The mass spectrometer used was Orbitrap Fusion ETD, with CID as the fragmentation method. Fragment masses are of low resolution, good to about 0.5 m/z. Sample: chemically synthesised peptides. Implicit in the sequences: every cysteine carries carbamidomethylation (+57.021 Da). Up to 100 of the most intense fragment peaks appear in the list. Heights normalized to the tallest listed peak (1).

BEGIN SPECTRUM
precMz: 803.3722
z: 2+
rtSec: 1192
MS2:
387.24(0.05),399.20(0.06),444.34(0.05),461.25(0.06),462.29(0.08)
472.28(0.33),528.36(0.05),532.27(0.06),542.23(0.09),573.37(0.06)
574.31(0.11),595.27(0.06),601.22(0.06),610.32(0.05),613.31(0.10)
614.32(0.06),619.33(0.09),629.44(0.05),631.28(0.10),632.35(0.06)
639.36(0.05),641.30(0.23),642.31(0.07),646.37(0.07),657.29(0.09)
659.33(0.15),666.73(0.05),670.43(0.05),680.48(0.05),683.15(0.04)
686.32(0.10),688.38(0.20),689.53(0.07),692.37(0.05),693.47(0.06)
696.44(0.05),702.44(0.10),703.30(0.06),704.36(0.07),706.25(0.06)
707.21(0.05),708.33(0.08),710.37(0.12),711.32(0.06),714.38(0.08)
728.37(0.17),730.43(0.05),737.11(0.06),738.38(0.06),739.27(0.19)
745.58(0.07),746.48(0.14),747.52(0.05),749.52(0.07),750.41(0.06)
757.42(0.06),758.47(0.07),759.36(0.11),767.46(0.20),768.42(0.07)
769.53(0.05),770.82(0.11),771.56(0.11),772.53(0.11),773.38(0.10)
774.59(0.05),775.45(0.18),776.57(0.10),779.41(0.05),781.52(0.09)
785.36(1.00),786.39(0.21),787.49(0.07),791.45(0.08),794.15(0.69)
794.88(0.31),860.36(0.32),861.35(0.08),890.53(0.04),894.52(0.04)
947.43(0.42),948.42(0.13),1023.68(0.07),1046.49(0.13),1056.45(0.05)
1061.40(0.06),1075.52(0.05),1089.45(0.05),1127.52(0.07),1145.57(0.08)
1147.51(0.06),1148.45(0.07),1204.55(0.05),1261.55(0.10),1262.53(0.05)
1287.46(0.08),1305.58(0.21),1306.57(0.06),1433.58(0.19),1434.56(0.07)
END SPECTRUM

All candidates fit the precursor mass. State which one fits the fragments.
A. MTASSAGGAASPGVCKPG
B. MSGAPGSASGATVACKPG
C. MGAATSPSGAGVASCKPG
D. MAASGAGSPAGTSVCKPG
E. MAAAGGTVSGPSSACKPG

E

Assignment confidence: 99%
Labelled peaks: y4+ (461.25), y6+ (619.33), y7+ (706.25), y9+ (860.36), y10+ (947.43), y11+ (1046.49), y12+ (1147.51), y12++ (574.31), y13+ (1204.55), y14+ (1261.55), y16++ (702.44), b8+ (659.33), b9+ (746.48), b14+ (1145.57), b15+ (1305.58), b16+ (1433.58), y7-H2O+ (688.38), b7-H2O+ (542.23), b8-H2O+ (641.30), b9-H2O+ (728.37), b13-H2O+ (1056.45), b14-H2O+ (1127.52), b15-H2O+ (1287.46), a8+ or y14++ (631.28), b10-H2O+ or y8-H2O+ (785.36), prec-H2O++ (794.15), y7-H2O+ M+1 (689.53), b9+ M+1 (747.52), y9+ M+1 (861.35), y10+ M+1 (948.42), y14+ M+1 (1262.53), b15+ M+1 (1306.57), b16+ M+1 (1434.56)